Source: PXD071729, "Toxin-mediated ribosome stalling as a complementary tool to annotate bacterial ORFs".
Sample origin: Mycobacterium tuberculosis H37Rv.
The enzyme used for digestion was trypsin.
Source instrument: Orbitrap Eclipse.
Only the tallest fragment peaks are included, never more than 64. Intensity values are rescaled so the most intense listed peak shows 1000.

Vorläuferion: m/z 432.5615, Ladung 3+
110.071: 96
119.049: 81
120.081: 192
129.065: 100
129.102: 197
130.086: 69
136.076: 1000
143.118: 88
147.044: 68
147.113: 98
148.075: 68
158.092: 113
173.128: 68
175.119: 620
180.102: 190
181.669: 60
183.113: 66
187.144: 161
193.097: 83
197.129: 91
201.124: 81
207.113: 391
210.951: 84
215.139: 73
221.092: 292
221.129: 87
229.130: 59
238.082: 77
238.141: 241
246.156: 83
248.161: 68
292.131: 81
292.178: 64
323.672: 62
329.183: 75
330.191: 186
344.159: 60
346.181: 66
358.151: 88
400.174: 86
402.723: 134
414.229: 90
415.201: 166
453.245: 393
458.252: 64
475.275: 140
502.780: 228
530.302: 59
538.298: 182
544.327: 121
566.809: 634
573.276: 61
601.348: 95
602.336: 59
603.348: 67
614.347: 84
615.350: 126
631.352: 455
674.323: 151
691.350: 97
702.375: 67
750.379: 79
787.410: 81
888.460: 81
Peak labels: 175.119 y1; 475.275 y4; 238.141 y4++; 691.350 y6; 346.181 y6++; 402.723 y7++; 453.245 y8++; 502.780 y9++; 538.298 y10++; 566.809 y11++; 221.092 b2; 292.131 b3; 158.092 y1-NH3; 458.252 y4-NH3; 573.276 y5-NH3; 674.323 y6-NH3; 787.410 y7-NH3; 888.460 y8-NH3; 193.097 a2; 129.065 GA internal; 173.128 VT-CO internal; 183.113 VT-H2O internal; 187.144 TL-CO internal; 197.129 TL-H2O internal; 201.124 VT internal; 215.139 TL internal; 329.183 GAVT internal; 136.076 immonium Y
Likeliest peptide: YGAVTLTDSGRR (near certain, 99%)
Backbone bonds with an ion: 8 of 11; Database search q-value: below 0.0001; From protein: Manganese transport regulator (ideR_2, A0A045JFF4); Protein's organism: Mycobacterium tuberculosis; Neutral mass: 1294.663 Da